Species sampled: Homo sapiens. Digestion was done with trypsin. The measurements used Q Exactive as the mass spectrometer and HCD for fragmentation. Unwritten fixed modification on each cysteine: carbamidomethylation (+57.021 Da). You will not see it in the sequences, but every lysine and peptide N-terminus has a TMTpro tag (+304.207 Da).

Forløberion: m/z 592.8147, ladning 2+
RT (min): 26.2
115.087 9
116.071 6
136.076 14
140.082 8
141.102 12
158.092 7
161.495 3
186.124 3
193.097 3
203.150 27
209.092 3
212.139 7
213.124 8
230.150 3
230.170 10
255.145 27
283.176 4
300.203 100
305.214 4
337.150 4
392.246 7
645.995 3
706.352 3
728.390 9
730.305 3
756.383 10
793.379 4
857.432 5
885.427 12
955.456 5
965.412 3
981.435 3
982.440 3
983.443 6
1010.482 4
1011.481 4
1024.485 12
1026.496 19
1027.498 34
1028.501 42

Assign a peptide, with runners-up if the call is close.
SSGGYEPR[Dimethyl] (confidence 90%)

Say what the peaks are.
136.076 [imm Y], 186.124 [y1-17], 203.150 [y1], 283.176 [y2-17], 300.203 [y2], 305.214 [cleaved tag], 392.246 [b1], 706.352 [y6], 728.390 [a5], 756.383 [b5], 793.379 [y7], 857.432 [a6], 885.427 [b6]

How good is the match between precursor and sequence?
Calculated m/z: 592.8152; error: -0.8 ppm.

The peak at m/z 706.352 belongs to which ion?
That's y6 at m/z 706.352, in other words the last 6 residues (GGYEPR), charge 1+.

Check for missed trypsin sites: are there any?
Zero missed sites.

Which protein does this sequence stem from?
RNA-binding protein FUS (FUS, P35637), residues 235 to 242.